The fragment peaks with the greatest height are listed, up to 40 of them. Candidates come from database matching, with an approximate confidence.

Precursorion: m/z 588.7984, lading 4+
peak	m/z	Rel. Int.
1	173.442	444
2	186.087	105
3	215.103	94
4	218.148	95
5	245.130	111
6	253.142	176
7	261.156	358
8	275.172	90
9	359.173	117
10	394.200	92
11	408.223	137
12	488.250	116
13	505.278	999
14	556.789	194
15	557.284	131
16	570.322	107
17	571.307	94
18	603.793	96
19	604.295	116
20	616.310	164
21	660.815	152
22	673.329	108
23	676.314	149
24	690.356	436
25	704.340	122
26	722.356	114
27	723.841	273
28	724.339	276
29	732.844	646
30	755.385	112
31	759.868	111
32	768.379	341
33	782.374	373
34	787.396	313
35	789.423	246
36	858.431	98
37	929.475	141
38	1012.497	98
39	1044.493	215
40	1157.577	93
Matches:
  LGYQHK[Formyl]WAGHNSGVVGQPFNK (45%)
  [Formyl]-LGYQHKWAGHNSGVVGQPFNK (45%)
Too few site-determining ions to place the modification firmly.
Source protein: Major outer membrane protein (HMPREF0397_1003, D5RCR8)
Position in protein: 194-214
Peaks accounted for for the first candidate: int. GQ (186.087) | int. PF (245.130) | y4++ (253.142) | y2 (261.156) | int. PFN (359.173) | y3 (408.223) | y4-NH3 (488.250) | y4 (505.278) | b10++ (603.793) | b10++ iso1 (604.295) | y5-NH3 (616.310) | b11++ (660.815) | y6-NH3 (673.329) | y6 (690.356) | b13-H2O++ (723.841) | b13-H2O++ iso1 (724.339) | b13++ (732.844) | b6 (755.385) | b14++ (782.374) | y7 (789.423) | b8 (1012.497)

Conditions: Species of origin: Fusobacterium nucleatum subsp. nucleatum ATCC 23726. Proteins were subjected to digestion with trypsin. Which instrument and fragmentation? Orbitrap Fusion and HCD.